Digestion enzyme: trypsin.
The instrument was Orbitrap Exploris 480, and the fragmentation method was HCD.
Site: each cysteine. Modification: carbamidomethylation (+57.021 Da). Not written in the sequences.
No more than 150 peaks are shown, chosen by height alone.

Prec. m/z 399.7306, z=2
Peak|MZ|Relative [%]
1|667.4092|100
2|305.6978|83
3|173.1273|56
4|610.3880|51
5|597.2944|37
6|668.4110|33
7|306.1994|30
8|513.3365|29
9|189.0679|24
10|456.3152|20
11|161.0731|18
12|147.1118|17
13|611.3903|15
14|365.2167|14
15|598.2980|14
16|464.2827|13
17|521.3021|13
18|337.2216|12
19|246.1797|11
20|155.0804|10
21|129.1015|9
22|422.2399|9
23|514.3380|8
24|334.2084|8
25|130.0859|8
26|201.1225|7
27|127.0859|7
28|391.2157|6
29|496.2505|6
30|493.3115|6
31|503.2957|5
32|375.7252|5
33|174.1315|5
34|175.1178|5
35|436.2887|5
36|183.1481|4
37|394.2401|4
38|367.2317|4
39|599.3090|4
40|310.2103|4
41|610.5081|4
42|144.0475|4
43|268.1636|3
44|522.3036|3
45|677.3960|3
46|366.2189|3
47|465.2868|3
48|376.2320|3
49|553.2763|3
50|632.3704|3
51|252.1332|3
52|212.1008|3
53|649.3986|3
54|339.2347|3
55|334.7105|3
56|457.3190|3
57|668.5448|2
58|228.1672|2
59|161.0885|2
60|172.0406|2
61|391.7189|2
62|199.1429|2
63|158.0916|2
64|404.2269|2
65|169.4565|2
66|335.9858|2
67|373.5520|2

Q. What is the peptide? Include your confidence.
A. MGPGPIVK
Estimated confidence: confident, 99%

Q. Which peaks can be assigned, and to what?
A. 147.1118: y1, 246.1797: y2, 456.3152: y4, 513.3365: y5, 610.3880: y6, 305.6978: y6^2, 667.4092: y7, 334.2084: y7^2, 189.0679: b2, 553.2763: b6, 129.1015: y1-H2O, 130.0859: y1-NH3, 228.1672: y2-H2O, 161.0731: a2, 391.2157: prec-NH3^2, 127.0859: int GP-CO, 155.0804: int GP, 212.1008: int GPG, 252.1332: int PGP, 268.1636: int GPI, 310.2103: int PIV, 365.2167: int PGPI, 367.2317: int GPIV, 464.2827: int PGPIV, 306.1994: y6^2+i, 334.7105: y7^2+i, 366.2189: int PGPI+i, 391.7189: prec-NH3^2+i, 457.3190: y4+i, 465.2868: int PGPIV+i, 514.3380: y5+i, 611.3903: y6+i, 668.4110: y7+i